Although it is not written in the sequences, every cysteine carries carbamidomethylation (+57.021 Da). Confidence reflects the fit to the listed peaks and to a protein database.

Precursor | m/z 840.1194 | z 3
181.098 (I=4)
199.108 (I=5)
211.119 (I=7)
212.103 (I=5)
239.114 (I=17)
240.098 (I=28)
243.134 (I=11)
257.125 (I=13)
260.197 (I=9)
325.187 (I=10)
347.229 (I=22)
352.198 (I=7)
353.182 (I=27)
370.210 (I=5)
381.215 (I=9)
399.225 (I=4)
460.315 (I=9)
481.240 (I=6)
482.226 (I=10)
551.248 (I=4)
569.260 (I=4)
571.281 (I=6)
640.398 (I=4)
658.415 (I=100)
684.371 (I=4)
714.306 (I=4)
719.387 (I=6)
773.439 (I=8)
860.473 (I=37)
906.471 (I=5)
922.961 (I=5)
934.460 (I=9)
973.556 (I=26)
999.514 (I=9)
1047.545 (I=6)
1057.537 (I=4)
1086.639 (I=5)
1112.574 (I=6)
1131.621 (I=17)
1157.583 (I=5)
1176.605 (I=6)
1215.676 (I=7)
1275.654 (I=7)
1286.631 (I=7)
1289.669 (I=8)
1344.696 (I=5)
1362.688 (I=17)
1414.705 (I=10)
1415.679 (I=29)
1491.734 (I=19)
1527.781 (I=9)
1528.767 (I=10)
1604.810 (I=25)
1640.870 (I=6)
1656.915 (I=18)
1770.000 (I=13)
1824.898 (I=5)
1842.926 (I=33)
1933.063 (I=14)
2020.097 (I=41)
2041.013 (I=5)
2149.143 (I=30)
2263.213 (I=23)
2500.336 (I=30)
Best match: QQLESYIGRVEEIISDPTLSLK 0.99
Modifications: none | Formula: C111H184N28O38 | Calculated mass: 2517.3326 Da | Matched intensity: 71% | Bonds covered: 15 of 21 | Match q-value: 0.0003 | Neutral mass: 2517.336 Da | Order not fixed by the main ion series: G8-E11, P17-T18, L21-K22
Explained peaks:
m/z 181.098: internal PT-H2O
m/z 199.108: internal PT
m/z 239.114: b2-H2O
m/z 240.098: b2-NH3
m/z 243.134: internal LE
m/z 257.125: b2
m/z 260.197: y2
m/z 347.229: y3
m/z 352.198: b3-H2O
m/z 353.182: b3-NH3
m/z 370.210: b3
m/z 399.225: internal PTLS
m/z 460.315: y4
m/z 481.240: b4-H2O
m/z 482.226: b4-NH3
m/z 569.260: b5-NH3
m/z 640.398: y6-H2O
m/z 658.415: y6
m/z 773.439: y7
m/z 860.473: y8
m/z 973.556: y9
m/z 1057.537: b9-H2O
m/z 1086.639: y10
m/z 1131.621: y20++
m/z 1215.676: y11
m/z 1286.631: b11-NH3
m/z 1414.705: b12-H2O
m/z 1415.679: b12-NH3
m/z 1527.781: b13-H2O
m/z 1528.767: b13-NH3
m/z 1640.870: b14-H2O
m/z 1656.915: y15
m/z 1770.000: y16
m/z 1842.926: b16-H2O
m/z 1933.063: y17
m/z 2020.097: y18
m/z 2041.013: b18-H2O
m/z 2149.143: y19

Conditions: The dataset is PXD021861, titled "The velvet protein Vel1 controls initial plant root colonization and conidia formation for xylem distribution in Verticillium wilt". Taxon: Verticillium dahliae JR2. The sample: strain: JR2; material: mycelium; medium: potato dextrose medium; time: 72 h growth; extract: GFP-Trap affinity pull-down. Peptides were generated by digestion with trypsin. MS instrument: Q Exactive HF. Where isotope peaks gave a fragment's charge, it was converted to its singly charged m/z.